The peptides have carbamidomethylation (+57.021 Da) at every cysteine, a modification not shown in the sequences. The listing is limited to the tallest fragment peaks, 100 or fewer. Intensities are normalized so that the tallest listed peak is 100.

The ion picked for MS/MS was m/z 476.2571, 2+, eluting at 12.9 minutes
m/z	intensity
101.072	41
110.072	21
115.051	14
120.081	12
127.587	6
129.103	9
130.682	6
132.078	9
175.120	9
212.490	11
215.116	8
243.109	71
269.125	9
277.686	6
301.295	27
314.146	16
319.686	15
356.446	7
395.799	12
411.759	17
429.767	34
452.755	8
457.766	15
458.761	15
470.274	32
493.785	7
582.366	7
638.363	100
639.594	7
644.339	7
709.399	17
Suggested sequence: GGQAPAPPTR
Confidence in the match: 0.99
Mods: none
Chemical formula: C40H66N14O13
Bond coverage: 5 of 9
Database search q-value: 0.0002
Observed mass: 950.500 Da
Order taken from the database: P5-A6, P7-T9
Assignments: Q immonium at 101.072; b2 at 115.051; y1 at 175.120; a3 at 215.116; b3 at 243.109; b4 at 314.146; y6 2+ at 319.686; y4 at 470.274; y6 at 638.363; y7 at 709.399

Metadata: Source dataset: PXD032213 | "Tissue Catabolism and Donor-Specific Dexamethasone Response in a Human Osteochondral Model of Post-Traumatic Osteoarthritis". Taxon: Homo sapiens. The sample: material: articular cartilage; clinical group: normal (Collins grade 0-1); treatment: no treatment; time: 21 days culture; medium: low-glucose phenol red-free DMEM. Digestion protease: trypsin. Acquisition: HCD on Q Exactive HF-X.